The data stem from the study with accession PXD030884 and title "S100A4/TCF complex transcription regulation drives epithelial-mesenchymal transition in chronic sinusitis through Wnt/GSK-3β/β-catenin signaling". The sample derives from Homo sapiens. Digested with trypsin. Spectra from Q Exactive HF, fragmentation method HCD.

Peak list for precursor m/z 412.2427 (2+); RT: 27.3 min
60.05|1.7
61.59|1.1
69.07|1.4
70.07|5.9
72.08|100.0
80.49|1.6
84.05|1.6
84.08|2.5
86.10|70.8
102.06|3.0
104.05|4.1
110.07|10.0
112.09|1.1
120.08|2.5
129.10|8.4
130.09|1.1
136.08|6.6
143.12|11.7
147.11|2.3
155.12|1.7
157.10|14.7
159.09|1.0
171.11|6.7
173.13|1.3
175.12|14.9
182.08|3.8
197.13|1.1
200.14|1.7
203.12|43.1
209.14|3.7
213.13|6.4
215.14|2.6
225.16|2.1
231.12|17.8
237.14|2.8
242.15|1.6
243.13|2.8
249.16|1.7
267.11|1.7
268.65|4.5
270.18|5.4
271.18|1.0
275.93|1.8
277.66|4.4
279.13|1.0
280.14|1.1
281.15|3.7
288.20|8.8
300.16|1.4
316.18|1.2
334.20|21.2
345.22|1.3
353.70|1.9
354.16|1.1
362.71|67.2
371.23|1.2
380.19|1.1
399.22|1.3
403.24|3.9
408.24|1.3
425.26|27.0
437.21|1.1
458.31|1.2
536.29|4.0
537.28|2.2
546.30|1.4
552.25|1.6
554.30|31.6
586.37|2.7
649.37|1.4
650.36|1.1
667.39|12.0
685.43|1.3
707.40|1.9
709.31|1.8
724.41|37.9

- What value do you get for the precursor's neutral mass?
  822.471 Da, i.e. (m/z − 1.00728) × 2.

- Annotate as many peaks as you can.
  - 175.12: y1
- 288.20: y2
- 425.26: y3
- 554.30: y4
- 277.66: y4(2+)
- 667.39: y5
- 334.20: y5(2+)
- 724.41: y6
- 362.71: y6(2+)
- 157.10: b2
- 270.18: b3
- 399.22: b4
- 536.29: b5
- 649.37: b6
- 408.24: y3-NH3
- 537.28: y4-NH3
- 268.65: y4-H2O(2+)
- 650.36: y5-NH3
- 353.70: y6-H2O(2+)
- 316.18: b6-H2O(2+)
- 129.10: a2
- 371.23: a4
- 403.24: prec-H2O(2+)
- 143.12: GL-CO internal
- 171.11: GL internal
- 215.14: LE-CO internal
- 243.13: LE internal
- 267.11: EH internal
- 300.16: GLE internal
- 380.19: LEH internal
- 437.21: GLEH internal
- 72.08: imm V
- 84.05: imm E-H2O
- 86.10: imm L/I
- 102.06: imm E
- 110.07: imm H
- 112.09: imm R-NH3

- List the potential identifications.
  - VGLEHLR: 0.99

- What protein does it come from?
  Collagen alpha-3(VI) chain (COL6A3, P12111), residues 1721 to 1727.

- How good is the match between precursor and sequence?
  theoretical_mz=412.2429; error=-0.4 ppm.